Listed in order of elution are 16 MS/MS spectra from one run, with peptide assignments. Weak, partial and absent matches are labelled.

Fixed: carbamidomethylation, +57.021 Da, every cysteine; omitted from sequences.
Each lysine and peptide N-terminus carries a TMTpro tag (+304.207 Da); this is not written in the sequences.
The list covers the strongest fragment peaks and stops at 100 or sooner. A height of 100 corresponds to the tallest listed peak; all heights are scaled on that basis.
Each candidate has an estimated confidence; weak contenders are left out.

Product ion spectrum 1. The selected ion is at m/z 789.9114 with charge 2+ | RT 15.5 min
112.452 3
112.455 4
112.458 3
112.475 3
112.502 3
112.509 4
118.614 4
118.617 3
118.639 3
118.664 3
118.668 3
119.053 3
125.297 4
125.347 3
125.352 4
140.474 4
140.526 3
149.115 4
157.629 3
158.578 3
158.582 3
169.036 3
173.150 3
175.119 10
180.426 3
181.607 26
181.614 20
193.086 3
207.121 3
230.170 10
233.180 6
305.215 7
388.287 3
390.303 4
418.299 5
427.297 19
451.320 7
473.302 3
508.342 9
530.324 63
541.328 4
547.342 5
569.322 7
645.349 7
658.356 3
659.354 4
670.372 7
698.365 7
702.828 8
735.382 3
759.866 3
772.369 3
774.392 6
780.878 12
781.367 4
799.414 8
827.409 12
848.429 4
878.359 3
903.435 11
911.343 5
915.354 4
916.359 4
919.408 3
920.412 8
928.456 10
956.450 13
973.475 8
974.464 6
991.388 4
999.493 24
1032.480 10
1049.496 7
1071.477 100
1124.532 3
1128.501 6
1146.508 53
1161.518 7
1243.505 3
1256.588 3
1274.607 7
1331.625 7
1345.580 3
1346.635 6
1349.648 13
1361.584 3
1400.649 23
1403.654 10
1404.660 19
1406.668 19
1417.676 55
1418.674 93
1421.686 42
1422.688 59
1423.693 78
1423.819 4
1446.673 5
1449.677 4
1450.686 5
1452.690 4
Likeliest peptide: LEEEEDGK with a sodium ion in place of a proton (+21.982 Da) (unlocalised)
Assignment confidence: 90%
Organism: Homo sapiens
Precursor neutral mass: 1577.808 Da
Identified fragments:
whole tag 305.22
a1 390.30
b1 418.30
y1 451.32
y2 508.34
b2 547.34
y3 645.35
y4 774.39
y5 903.44
y6 1032.48
b6 1071.48
b7 1128.50
y7 1161.52

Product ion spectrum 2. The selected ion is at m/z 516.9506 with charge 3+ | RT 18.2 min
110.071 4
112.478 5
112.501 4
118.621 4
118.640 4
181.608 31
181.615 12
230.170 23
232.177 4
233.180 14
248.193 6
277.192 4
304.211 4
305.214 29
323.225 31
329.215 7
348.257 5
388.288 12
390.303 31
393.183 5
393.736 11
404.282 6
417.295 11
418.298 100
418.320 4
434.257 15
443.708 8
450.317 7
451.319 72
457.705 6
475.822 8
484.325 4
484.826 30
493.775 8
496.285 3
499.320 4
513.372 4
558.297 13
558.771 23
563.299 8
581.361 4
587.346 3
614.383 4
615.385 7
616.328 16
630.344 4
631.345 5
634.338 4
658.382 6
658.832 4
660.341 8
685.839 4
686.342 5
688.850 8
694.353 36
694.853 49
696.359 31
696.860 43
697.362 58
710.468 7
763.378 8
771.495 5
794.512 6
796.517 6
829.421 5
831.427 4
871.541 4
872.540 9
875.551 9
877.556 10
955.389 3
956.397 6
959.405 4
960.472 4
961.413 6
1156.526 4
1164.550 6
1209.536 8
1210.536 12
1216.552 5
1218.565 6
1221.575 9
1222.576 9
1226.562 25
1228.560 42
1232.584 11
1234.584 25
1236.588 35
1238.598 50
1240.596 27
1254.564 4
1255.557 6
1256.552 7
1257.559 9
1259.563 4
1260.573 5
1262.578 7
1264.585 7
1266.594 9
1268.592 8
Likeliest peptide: EEAEEALK and a sodium ion in place of a proton (+21.982 Da), position not fixed by the fragments
Assignment confidence: 40%
Precursor neutral mass: 1547.830 Da
Identified fragments:
whole tag 305.21
y4^2 393.74
b1 434.26
y1 451.32
y6^2 493.78
y7^2 558.30
b2 563.30
b3-H2O 616.33
b3 634.34
b4 763.38

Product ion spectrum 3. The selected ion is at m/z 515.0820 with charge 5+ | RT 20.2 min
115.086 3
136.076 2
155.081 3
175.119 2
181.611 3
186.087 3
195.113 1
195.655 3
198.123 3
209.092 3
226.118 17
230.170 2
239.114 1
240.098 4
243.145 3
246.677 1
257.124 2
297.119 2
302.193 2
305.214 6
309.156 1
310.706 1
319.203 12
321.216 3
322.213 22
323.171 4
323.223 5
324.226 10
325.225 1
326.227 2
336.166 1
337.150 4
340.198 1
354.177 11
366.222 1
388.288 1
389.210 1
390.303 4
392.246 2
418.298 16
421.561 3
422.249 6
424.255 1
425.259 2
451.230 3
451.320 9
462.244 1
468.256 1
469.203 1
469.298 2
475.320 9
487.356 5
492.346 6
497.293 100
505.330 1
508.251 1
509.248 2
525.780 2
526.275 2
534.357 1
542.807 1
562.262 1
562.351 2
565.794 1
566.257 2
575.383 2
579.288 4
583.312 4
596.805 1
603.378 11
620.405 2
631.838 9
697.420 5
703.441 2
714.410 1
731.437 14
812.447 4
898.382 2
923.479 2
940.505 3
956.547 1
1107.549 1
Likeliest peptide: IGQQPQQPGAPPQQDYT(-18.01)K
Assignment confidence: 90%
Elemental formula: C102[13C]14H181N27[15N]4O34
Mass error: -0.1 ppm
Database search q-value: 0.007
Organism: Homo sapiens
Precursor neutral mass: 2570.374 Da
Identified fragments:
immonium Y 136.08
PGA internal 226.12
whole tag 305.21
PPQ internal 323.17
QQP internal 354.18
a1 390.30
b1 418.30
PQQP internal 451.23
y1 451.32
y5-NH3^2 462.24
PQQD internal 469.20
b2 475.32
PQQPG internal 508.25
y6-H2O^2 525.78
y6-NH3^2 526.28
y2 534.36
PPQQD internal 566.26
a3 575.38
PQQPGA internal 579.29
y7^2 583.31
b3 603.38
y8^2 631.84
y3 697.42
a4 703.44
b4-NH3 714.41
b4 731.44
y4 812.45
y5-NH3 923.48
y5 940.51
b6 956.55

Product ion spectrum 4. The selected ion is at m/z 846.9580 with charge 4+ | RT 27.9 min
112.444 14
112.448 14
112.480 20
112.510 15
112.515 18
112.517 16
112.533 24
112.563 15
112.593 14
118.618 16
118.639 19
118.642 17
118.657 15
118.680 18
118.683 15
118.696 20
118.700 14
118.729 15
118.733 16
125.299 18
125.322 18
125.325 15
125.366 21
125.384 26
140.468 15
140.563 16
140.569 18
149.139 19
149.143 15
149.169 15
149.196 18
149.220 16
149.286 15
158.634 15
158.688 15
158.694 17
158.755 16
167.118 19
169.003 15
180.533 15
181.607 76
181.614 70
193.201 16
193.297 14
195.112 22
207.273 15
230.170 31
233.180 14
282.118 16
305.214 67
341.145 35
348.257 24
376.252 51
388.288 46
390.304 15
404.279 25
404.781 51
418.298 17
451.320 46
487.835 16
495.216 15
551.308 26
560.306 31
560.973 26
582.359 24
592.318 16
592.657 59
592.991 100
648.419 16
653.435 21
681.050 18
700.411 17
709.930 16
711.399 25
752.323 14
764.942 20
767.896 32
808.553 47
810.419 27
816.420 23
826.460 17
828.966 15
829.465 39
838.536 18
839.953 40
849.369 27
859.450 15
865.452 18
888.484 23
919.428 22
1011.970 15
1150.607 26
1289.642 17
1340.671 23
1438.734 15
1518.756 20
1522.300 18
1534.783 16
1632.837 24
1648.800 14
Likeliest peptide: AKPPPGGGEQEPPPPPAPQDVEMK with a sodium ion in place of a proton (+21.982 Da) (unlocalised)
Assignment confidence: 40%
Precursor neutral mass: 3383.803 Da
Identified fragments:
whole tag 305.21
a1 348.26
b1 376.25
b2^2 404.78
y1 451.32
y2 582.36
b9^2 700.41
y3 711.40
y11^2 767.90
b2 808.55
y12^2 816.42
b11^2 828.97
y9 1340.67
y11 1534.78

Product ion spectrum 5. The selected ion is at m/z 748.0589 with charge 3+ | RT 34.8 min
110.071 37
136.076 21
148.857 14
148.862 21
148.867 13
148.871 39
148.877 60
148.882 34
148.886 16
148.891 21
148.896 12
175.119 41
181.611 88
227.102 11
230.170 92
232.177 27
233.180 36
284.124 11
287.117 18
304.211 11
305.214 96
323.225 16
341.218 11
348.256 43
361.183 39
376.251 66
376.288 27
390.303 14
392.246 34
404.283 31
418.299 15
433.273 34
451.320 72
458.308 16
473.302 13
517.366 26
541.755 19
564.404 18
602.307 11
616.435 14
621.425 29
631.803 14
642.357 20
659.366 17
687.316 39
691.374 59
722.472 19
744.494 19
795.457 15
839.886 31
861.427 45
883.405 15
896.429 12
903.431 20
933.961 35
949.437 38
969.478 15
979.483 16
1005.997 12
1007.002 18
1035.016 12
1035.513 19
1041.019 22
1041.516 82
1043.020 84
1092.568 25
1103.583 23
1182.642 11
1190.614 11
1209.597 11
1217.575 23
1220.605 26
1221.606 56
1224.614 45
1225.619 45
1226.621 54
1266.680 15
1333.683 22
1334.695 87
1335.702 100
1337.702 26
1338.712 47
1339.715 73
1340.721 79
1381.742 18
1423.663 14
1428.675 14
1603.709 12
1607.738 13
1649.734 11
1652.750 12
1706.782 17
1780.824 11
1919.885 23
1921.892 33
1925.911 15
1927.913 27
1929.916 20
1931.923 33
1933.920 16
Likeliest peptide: unassigned
Precursor neutral mass: 2241.155 Da

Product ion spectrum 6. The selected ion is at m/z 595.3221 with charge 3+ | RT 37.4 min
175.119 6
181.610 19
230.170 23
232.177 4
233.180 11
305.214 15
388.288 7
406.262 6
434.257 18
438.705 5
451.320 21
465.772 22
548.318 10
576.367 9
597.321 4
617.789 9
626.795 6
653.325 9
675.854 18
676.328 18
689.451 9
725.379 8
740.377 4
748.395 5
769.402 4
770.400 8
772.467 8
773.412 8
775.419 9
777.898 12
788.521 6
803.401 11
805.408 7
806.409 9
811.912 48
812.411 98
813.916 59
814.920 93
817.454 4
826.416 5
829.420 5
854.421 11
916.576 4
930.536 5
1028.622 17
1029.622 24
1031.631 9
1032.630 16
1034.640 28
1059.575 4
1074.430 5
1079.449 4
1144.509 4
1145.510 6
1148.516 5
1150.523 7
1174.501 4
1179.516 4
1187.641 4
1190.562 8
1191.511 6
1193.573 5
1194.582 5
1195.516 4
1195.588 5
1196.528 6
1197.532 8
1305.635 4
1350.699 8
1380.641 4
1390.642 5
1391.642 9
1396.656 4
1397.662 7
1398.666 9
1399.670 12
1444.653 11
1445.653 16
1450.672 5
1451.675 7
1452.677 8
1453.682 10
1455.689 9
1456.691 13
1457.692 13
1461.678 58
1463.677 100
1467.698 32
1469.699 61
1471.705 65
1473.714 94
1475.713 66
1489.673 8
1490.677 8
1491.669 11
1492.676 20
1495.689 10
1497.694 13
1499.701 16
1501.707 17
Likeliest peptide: unknown
Precursor neutral mass: 1782.944 Da

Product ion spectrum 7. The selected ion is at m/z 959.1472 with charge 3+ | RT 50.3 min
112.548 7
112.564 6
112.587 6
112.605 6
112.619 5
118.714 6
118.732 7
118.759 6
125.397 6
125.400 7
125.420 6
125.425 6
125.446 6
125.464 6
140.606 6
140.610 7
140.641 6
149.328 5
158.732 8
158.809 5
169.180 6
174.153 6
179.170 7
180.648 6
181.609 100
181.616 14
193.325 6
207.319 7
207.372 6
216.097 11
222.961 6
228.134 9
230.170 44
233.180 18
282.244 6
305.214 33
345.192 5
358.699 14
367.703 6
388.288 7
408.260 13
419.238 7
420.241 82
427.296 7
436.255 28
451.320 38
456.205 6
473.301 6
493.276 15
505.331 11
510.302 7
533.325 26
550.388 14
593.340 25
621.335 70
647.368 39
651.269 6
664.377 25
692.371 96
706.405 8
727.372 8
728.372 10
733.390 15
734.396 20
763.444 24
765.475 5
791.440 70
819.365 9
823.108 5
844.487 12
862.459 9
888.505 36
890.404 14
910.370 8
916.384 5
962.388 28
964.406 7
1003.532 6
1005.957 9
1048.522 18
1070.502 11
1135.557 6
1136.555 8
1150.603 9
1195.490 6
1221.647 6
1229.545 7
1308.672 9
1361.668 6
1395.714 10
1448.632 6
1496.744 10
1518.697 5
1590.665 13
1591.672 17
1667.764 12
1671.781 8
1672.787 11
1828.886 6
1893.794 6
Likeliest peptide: DLNSQADSLMTSSAFDTSQVK, carrying a sodium ion in place of a proton (+21.982 Da) at an undetermined site
Assignment confidence: 90%
Organism: Homo sapiens
Precursor neutral mass: 2874.420 Da
Identified fragments:
whole tag 305.21
b1 420.24
y1 451.32
a2 505.33
b2 533.33
y2 550.39
b3 647.37
a4 706.41
b4 734.40
y4 765.48
b5 862.46
y6 1003.53
b7 1048.52
b8 1135.56
y7 1150.60
y8 1221.65
y9 1308.67
b10-H2O 1361.67
y10 1395.71
y11 1496.74

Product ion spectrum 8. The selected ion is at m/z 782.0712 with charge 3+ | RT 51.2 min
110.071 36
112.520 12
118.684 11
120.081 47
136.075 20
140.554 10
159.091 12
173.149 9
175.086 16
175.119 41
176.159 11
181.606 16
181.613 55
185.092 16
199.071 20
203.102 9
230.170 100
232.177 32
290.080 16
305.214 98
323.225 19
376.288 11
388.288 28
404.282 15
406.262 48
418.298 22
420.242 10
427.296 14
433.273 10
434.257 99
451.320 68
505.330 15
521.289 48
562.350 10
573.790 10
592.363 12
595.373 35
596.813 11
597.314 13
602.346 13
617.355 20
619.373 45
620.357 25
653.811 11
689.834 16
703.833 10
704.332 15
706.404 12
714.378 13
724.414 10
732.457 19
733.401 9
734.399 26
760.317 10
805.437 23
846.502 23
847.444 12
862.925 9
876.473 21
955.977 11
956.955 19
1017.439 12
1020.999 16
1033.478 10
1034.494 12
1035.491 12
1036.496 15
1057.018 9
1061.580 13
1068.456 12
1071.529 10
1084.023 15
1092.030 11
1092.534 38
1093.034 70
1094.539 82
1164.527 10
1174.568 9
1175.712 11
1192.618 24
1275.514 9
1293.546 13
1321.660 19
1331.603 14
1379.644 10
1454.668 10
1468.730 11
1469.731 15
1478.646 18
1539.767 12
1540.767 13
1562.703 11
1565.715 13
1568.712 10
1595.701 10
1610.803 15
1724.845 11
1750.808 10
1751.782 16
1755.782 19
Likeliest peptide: unidentified
Precursor neutral mass: 2343.192 Da

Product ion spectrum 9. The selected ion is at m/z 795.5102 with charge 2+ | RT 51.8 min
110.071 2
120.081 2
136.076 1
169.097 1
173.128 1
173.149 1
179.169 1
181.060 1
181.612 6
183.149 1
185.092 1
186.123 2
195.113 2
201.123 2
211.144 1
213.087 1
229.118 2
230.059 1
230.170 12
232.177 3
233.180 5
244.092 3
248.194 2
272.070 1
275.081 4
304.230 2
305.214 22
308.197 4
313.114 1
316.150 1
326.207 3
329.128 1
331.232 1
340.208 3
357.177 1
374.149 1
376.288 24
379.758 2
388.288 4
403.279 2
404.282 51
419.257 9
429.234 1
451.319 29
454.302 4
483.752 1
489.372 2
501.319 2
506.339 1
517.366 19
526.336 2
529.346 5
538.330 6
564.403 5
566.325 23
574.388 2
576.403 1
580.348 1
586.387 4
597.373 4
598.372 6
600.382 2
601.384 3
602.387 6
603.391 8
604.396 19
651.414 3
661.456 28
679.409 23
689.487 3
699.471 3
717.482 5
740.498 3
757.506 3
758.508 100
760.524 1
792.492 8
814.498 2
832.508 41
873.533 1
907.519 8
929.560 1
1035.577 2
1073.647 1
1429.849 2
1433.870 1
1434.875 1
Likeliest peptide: VISLDPPIK
Assignment confidence: 99%
Elemental formula: C62[13C]14H130N12[15N]4O19
Mass error: +0.6 ppm
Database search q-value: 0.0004
Organism: Homo sapiens
Precursor neutral mass: 1589.006 Da
Cleavage: one end was not made by the enzyme
Identified fragments:
IS-CO internal 173.13
PI-CO internal 183.15
DP-CO internal 185.09
PP internal 195.11
IS internal 201.12
PI internal 211.14
DP internal 213.09
LD internal 229.12
whole tag 305.21
PPI internal 308.20
SLD internal 316.15
a1 376.29
y4^2 379.76
b1 404.28
ISLD internal 429.23
y1 451.32
a2 489.37
b2 517.37
y2 564.40
a3 576.40
b3-H2O 586.39
b3 604.40
y3 661.46
a4 689.49
b4-H2O 699.47
b4 717.48
y4-H2O 740.50
y4 758.51
b5-H2O 814.50
b5 832.51
y5 873.53
b6 929.56
y7 1073.65

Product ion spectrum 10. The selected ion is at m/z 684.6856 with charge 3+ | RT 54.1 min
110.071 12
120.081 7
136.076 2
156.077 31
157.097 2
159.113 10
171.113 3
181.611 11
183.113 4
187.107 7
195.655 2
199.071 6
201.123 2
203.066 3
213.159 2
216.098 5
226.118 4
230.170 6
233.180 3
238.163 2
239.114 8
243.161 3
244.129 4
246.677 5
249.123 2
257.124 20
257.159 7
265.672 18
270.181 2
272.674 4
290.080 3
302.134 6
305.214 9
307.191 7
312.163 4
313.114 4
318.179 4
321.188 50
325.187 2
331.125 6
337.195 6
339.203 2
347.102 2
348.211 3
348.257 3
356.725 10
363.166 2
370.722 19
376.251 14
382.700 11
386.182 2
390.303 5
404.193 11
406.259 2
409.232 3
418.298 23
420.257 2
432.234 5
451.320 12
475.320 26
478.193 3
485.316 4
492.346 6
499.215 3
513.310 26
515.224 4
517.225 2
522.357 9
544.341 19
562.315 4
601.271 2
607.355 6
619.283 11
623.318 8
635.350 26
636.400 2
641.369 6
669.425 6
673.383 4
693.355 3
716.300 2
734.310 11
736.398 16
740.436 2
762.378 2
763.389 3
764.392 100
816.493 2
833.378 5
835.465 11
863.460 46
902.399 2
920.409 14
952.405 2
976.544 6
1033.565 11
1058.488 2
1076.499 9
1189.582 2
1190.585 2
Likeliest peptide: LGCEVLGVSVDSQFTH
Assignment confidence: 99%
Elemental formula: C83[13C]7H143N21[15N]2O29S
Mass error: +1.5 ppm
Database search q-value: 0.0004
Organism: Homo sapiens
Precursor neutral mass: 2051.035 Da
Cleavage: one end was not made by the enzyme
Identified fragments:
immonium H 110.07
immonium F 120.08
y1 156.08
GV internal 157.10
VS-CO internal 159.11
LG internal 171.11
VS internal 187.11
DS internal 203.07
VL internal 213.16
SQ internal 216.10
GVS-H2O internal 226.12
y2-H2O 239.11
GVS internal 244.13
FT internal 249.12
y2 257.12
VLG internal 270.18
CE internal 290.08
SVD internal 302.13
whole tag 305.21
DSQ-H2O internal 313.11
DSQ internal 331.13
GCE internal 347.10
SQF internal 363.17
y3-H2O 386.18
a1 390.30
y3 404.19
b1 418.30
b2 475.32
DSQF internal 478.19
y4-NH3 515.22
y5-H2O 601.27
a3 607.36
y5 619.28
b3 635.35
y6-H2O 716.30
y6 734.31
a4 736.40
b4 764.39
y7 833.38
a5 835.47
b5 863.46
y8-H2O 902.40
y8 920.41
b6 976.54
b7 1033.57
y10-H2O 1058.49
y10 1076.50
y11 1189.58
y11 M+1 1190.59

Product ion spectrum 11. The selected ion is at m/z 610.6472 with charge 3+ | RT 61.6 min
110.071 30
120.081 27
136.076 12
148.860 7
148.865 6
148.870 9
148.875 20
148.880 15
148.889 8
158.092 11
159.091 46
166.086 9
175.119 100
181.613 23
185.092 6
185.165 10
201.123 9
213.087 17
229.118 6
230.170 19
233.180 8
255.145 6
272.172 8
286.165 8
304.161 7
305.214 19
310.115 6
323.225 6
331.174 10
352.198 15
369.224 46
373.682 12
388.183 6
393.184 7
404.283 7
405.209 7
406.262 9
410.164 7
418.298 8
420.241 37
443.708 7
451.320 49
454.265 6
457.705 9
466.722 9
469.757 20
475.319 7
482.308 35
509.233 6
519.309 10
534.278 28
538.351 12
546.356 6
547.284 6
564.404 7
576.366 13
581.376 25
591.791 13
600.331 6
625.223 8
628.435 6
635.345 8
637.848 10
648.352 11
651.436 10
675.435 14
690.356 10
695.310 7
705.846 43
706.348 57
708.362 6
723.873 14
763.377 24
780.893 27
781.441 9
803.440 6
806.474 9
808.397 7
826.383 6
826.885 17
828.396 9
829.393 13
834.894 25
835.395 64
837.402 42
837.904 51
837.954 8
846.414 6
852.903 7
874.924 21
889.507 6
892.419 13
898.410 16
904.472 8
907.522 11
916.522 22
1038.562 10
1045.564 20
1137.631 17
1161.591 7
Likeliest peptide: DVEDEILWVTER, carrying a sodium ion in place of a proton (+21.982 Da) at an undetermined site
Assignment confidence: 90%
Organism: Homo sapiens
Precursor neutral mass: 1828.920 Da
Identified fragments:
y1-NH3 158.09
immonium W 159.09
y1 175.12
y2 304.16
whole tag 305.21
y3-NH3 388.18
y3 405.21
b1 420.24
b2 519.31
y8^2 534.28
y9^2 591.79
b3 648.35
y5 690.36
y11^2 705.85
y11^2 M+1 706.35
b4 763.38
y6 803.44
y7 916.52

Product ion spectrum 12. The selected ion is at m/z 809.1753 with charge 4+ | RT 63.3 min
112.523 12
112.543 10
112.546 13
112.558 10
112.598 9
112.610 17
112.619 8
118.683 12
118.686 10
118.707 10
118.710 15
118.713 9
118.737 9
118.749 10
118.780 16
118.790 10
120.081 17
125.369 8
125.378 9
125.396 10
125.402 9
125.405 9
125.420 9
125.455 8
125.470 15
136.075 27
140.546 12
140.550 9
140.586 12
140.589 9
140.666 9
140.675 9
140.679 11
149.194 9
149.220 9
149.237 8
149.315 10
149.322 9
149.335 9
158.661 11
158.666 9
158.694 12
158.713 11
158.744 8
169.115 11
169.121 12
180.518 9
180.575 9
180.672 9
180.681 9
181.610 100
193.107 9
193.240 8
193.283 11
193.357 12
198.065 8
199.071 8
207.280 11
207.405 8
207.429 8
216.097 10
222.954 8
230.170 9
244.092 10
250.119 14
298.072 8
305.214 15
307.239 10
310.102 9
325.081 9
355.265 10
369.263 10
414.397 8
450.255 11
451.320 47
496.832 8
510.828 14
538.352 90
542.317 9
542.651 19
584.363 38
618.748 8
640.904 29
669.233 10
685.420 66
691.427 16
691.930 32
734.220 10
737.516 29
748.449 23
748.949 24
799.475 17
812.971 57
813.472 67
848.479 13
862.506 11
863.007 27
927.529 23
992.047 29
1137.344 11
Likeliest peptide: KPWFLTNEVEECENYFSK via the M+1 peak
Assignment confidence: 70%
Also possible: KPWFLTN(+0.98)EVEECENYFSK - 5%
The 1 Da shift has two readings: isotope or deamidation.
Precursor neutral mass: 3232.672 Da (M+1 peak)
Identified fragments for the first candidate:
immonium F 120.08
immonium Y 136.08
whole tag 305.21
b1^2 369.26
y1 451.32
b3^2 510.83
y2 538.35
b4^2 584.36
b5^2 640.90
y3 685.42
b6^2 691.43
b6^2 M+1 691.93
b1 737.52
b7^2 748.45
b7^2 M+1 748.95
b8^2 812.97
b8^2 M+1 813.47
y4 848.48
b9^2 862.51
b9^2 M+1 863.01

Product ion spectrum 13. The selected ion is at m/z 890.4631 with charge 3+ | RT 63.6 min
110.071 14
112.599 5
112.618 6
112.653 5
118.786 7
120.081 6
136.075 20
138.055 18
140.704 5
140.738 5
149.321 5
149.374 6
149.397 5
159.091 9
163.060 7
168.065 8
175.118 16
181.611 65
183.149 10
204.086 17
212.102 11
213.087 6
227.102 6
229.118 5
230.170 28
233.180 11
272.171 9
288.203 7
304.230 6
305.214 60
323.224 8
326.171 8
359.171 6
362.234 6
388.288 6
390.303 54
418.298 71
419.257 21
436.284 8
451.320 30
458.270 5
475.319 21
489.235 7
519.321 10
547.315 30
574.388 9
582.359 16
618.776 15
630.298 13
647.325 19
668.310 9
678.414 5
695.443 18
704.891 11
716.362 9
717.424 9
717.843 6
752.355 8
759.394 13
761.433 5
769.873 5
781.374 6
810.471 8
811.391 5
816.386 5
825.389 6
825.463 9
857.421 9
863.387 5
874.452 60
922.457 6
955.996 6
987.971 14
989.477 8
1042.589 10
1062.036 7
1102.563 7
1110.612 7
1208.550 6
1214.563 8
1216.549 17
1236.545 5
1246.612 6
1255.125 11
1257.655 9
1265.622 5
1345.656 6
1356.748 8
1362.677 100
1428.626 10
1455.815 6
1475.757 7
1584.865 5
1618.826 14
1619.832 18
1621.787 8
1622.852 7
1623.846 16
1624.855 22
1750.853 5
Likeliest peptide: no peptide assigned
Precursor neutral mass: 2668.367 Da

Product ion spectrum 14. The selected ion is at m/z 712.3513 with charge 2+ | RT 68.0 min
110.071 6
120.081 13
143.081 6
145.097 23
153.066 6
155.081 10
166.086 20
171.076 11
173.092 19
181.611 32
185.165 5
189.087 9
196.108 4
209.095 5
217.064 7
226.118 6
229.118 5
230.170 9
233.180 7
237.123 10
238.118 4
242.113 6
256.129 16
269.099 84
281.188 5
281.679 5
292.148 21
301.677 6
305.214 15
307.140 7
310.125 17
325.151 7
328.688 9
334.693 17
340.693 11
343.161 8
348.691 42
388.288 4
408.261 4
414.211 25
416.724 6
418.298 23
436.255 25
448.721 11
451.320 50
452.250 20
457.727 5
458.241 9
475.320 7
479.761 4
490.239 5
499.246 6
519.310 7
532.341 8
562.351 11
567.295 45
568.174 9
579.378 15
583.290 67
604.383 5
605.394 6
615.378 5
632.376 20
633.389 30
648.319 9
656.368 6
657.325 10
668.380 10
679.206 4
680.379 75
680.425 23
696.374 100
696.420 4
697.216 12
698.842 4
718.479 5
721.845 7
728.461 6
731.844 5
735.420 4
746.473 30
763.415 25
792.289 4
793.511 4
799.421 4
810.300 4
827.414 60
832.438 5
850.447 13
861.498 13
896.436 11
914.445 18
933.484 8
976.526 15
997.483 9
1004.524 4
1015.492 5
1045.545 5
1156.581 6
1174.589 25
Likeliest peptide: MMLM(+15.99)STATAF
Assignment confidence: 40%
Also possible: MM(+15.99)LMSTATAF - 35%; M(+15.99)MLMSTATAF - 25%
Too few site-determining ions to place the modification firmly.
Organism: Homo sapiens
Precursor neutral mass: 1422.688 Da
Identified fragments for the first candidate:
immonium F 120.08
y1 166.09
y2 237.12
whole tag 305.21
a1 408.26
b1 436.26
b2 567.30
b3 680.38
b4-CH4SO 763.42
a4 799.42
b4 827.41
b5-CH4SO 850.45
b5-H2O 896.44
b5 914.45
b6-H2O 997.48
b6 1015.49

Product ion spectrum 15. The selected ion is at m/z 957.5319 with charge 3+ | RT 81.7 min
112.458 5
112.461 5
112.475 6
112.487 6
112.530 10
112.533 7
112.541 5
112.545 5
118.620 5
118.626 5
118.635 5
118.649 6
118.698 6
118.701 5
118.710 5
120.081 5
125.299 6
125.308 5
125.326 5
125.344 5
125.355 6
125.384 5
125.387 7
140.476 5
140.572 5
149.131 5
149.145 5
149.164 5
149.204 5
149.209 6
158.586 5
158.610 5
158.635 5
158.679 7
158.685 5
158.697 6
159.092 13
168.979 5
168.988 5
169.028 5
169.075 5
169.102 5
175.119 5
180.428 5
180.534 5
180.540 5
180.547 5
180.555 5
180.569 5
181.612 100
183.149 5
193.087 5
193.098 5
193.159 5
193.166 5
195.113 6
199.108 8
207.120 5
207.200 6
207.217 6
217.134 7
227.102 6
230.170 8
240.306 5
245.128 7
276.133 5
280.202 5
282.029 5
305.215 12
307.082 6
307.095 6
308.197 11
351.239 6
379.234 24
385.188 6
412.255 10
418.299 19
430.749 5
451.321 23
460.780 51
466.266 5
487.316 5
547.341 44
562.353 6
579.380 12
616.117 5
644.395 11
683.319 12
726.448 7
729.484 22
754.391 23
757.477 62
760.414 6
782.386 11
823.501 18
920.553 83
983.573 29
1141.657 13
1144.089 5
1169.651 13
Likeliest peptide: LEPIPEWPPLASCGVPPFQK
Assignment confidence: 99%
Elemental formula: C123[13C]14H210N26[15N]4O34S
Mass error: +1.4 ppm
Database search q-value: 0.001
Organism: Homo sapiens
Precursor neutral mass: 2869.574 Da
Identified fragments:
immonium F 120.08
immonium W 159.09
whole tag 305.22
PIP internal 308.20
PPLA internal 379.23
y4^2 412.26
b1 418.30
y1 451.32
y5^2 460.78
PPLAS internal 466.27
b2 547.34
y2-NH3 562.35
y2 579.38
b3 644.40
y3 726.45
a4 729.48
b4 757.48
y4 823.50
y5 920.55
b6 983.57
a7 1141.66
b7 1169.65

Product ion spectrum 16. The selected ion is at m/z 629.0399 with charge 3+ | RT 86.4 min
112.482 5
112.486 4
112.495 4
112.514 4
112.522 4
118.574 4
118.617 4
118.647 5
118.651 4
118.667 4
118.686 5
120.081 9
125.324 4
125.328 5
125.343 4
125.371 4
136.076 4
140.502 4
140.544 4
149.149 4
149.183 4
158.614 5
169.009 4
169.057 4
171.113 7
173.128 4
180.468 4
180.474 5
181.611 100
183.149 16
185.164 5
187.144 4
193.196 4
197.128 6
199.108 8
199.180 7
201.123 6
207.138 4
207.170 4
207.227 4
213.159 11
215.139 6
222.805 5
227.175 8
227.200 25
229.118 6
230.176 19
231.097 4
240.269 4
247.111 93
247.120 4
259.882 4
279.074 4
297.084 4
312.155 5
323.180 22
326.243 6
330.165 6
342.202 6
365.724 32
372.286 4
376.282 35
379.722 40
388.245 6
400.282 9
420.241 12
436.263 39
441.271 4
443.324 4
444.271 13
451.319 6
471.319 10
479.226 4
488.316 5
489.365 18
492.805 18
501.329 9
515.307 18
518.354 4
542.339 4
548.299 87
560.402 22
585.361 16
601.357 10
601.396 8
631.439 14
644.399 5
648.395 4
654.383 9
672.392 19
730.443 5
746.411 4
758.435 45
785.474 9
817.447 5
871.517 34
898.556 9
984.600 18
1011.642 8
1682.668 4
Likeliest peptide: DQPIILVLLDITPM
Assignment confidence: 90%
Elemental formula: C81[13C]7H150N16[15N]2O24S
Mass error: +0.6 ppm
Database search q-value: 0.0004
Organism: Homo sapiens
Precursor neutral mass: 1884.098 Da
Cleavage: one end was not made by the enzyme
Identified fragments:
y2 247.11
DIT-H2O internal 312.16
ILV internal 326.24
DIT internal 330.17
LLD internal 342.20
b1 420.24
VLLD internal 441.27
b2 548.30
a4 730.44
b4 758.44
b5 871.52
b6 984.60

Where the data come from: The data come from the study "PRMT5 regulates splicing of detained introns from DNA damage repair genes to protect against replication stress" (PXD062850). The analysed material came from Homo sapiens. Conditions of this sample: material: Merkel cell carcinoma cells. The protease used was trypsin. Spectra were acquired by HCD fragmentation; the instrument was Orbitrap Eclipse.